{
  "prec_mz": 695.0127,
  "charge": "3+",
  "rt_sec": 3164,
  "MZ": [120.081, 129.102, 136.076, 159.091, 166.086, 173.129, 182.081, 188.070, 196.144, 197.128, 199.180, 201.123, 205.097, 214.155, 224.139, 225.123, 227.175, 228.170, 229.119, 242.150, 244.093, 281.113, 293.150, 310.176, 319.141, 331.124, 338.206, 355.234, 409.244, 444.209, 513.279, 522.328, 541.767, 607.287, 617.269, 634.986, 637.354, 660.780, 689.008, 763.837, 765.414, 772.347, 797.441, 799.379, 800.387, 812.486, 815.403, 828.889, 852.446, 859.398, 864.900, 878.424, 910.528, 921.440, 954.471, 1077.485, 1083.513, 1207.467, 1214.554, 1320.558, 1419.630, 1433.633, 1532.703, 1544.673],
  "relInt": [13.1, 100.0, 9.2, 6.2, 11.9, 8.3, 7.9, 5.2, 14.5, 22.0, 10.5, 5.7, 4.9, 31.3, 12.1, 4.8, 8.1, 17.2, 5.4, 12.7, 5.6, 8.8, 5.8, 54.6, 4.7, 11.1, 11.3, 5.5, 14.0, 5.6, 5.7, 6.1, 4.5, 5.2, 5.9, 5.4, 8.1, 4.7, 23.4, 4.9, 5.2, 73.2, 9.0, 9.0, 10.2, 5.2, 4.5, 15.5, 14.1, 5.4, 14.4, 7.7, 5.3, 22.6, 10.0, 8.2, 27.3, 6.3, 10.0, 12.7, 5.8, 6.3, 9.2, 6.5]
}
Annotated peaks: y1 at 182.08; y2 at 310.18; y3 at 409.24; y4 at 522.33; y5 at 637.35; y6 at 765.41; y7 at 852.45; y13++ at 799.38; y14++ at 864.90; y15++ at 921.44; b2 at 242.15; b3 at 355.23; y2-NH3 at 293.15; b2-H2O at 224.14; b2-NH3 at 225.12; b3-NH3 at 338.21; b8-NH3 at 954.47; b9-NH3 at 1083.51; b9-H2O++ at 541.77; b10-NH3 at 1214.55; b10-H2O++ at 607.29; b13-NH3 at 1544.67; b13-H2O++ at 772.35; b14-H2O++ at 828.89; b15-H2O++ at 878.42; a2 at 214.16; precursor-H2O+++ at 689.01; int(LL-CO) at 199.18; int(DI-CO) at 201.12; int(LL) at 227.18; int(VK) at 228.17; int(DI) at 229.12; int(QD) at 244.09; int(SQD) at 331.12; int(SQDI) at 444.21; Y immonium at 136.08
Best match: QLLMDRVDEMSQDIVKY, almost certain, 99%
Mods: none
Calculated monoisotopic mass: 2082.0126 Da
Precursor mass error: +1.8 ppm
Bonds covered: 10 of 16
Source protein: Eukaryotic translation initiation factor 3 subunit H (EIF3H, O15372)
Organism: Homo sapiens
Order not fixed by the main ion series: Q1-L2, D5-M10

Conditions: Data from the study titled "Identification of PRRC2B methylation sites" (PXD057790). The sample was prepared from Homo sapiens. The study asks whether arginines in the RG-rich regions of the human RNA-binding protein PRRC2B are methylated. HA-tagged PRRC2B was immunoprecipitated from transfected HEK 293T cells, digested with chymotrypsin and analysed by LC-MS/MS to map methylated arginines. Sample conditions: strain: HEK 293T; extract: chymotrypsin digest. Enzyme: chymotrypsin. The spectra come from Q Exactive, and fragmentation was by HCD.